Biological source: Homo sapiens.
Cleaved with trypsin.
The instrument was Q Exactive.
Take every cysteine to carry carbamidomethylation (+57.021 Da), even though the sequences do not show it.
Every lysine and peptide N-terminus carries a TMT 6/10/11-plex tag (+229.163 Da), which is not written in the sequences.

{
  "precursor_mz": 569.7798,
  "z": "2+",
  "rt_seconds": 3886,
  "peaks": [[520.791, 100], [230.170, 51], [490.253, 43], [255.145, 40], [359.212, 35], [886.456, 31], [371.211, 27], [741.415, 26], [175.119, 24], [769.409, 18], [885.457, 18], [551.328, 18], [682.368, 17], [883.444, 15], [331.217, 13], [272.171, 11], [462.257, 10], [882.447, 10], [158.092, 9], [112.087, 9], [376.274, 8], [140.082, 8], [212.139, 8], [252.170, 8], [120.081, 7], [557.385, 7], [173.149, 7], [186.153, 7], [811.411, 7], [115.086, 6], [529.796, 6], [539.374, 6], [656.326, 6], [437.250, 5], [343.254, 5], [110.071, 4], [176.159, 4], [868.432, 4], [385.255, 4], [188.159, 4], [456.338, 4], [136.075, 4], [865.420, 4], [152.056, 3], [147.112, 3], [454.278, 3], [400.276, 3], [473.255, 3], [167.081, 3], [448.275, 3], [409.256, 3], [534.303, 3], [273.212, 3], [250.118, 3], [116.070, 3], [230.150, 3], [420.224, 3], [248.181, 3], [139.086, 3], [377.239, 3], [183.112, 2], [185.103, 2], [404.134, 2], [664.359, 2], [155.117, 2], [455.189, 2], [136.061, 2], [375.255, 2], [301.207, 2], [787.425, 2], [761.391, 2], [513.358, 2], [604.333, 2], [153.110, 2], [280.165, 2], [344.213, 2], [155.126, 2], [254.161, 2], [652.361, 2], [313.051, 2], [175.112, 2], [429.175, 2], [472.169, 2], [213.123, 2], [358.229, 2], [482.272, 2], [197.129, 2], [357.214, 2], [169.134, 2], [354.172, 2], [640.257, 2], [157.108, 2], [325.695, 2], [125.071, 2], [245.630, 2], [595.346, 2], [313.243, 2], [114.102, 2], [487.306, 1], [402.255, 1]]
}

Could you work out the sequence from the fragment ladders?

Taking the precursor at m/z 569.7798 with its charge of 2+, we get a neutral mass of 1137.545 Da.

The y-ion series, read from the C-terminus, with a start of 19.018 (water plus a proton):
y1 175.119: +156.101 = R
y2 272.171: +97.052 = P
y3 385.255: +113.084 = L/I
Mass difference, last y ion to MH+: 753.30 = an unresolved gap

b ions, from the N-terminus, starting at a proton (1.007):
b1 359.212: +358.205 = E with the terminal +229.16
b2 490.253: +131.041 = M

Across the two ladders, b 490.253 to the complement of y 385.255: 264.05 = an unresolved gap

Partial sequence: EM[gap 264.05]LPR. Any L could be I.

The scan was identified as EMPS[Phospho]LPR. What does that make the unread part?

Gap 264.05 -> PS[Phospho] (264.051)
The peptide's calculated mass is 1137.546 Da.

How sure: 0.99
Explained peaks: 175.119 (y1+), 272.171 (y2+), 385.255 (y3+), 359.212 (b1+), 490.253 (b2+), 157.108 (y1-H2O+), 158.092 (y1-NH3+), 254.161 (y2-H2O+), 255.145 (y2-NH3+), 454.278 (y4-H3PO4+), 551.328 (y5-H3PO4+), 682.368 (y6-H3PO4+), 656.326 (b4-H3PO4+), 769.409 (b5-H3PO4+), 331.217 (a1+), 462.257 (a2+), 520.791 (p-H3PO4++), 112.087 (immonium R-NH3), 230.170 (cleaved tag)